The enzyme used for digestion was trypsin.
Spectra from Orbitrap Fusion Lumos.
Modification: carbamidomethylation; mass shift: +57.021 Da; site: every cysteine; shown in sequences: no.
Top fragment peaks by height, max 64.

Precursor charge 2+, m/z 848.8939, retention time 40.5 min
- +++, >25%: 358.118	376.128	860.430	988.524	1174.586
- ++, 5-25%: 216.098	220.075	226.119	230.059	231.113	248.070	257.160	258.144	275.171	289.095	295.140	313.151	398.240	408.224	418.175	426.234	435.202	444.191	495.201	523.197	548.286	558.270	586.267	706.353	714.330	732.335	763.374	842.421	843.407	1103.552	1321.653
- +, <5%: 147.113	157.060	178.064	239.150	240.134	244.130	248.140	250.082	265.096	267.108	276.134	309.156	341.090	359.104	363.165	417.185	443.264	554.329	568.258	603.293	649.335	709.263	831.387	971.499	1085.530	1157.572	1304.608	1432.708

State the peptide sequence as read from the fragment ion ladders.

Precursor: m/z 848.8939; charge: 2+; neutral mass: 1695.773 Da.

Here is the y series, read from the C-terminus and starting from water plus a proton (19.018):
y1 147.113: +128.095 = K
y2 275.171: +128.058 = Q
y3 435.202: +160.031 = C(+57.02)
y4 548.286: +113.084 = L/I
y5 649.335: +101.049 = T
y6 706.353: +57.018 = G
y7 763.374: +57.021 = G
y8 860.430: +97.056 = P
y9 988.524: +128.094 = K
y10 1103.552: +115.028 = D
y11 1174.586: +71.034 = A
y12 1321.653: +147.067 = F
Gap between the last y ion and the whole peptide (MH+): 375.13 = a gap, not read here

With a proton (1.007) as the starting point, the b ladder from the N-terminus reads:
b2 248.070: +247.063 = a gap (could be C(+57.02) + S, in either order)
b3 376.128: +128.058 = Q
b4 523.197: +147.069 = F
b ion 709.263: +186.066 = a gap (could be W, or A + D, or E + G, in either order)

Together the steps give <gap 247.063>QFADKPGGTLCQK, with each open stretch written as its mass. Any L could be I.

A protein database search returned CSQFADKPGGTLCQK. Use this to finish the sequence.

247.063: C(cam)S, 247.063 by calculation
The peptide's calculated mass is 1695.771 Da.

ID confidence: near certain
Marked peaks:
860.43: y8
376.13: b3
1174.59: y11
358.12: b3-H2O
988.52: y9
435.20: y3
1321.65: y12
1103.55: y10
763.37: y7
248.07: b2
843.41: y8-NH3
220.08: a2
548.29: y4
842.42: y8-H2O
258.14: y2-NH3
523.20: b4
257.16: y2-H2O
313.15: internal PGGT
289.10: internal CQ
216.10: internal SQ
495.20: a4
426.23: internal PGGTL
706.35: y6
275.17: y2
586.27: internal PGGTLC
230.06: b2-H2O
418.18: y3-NH3
244.13: internal DK
649.34: y5
248.14: internal QF-CO
971.50: y9-NH3
359.10: b3-NH3
709.26: b6
147.11: y1
276.13: internal QF
363.17: internal SQF
1157.57: y11-NH3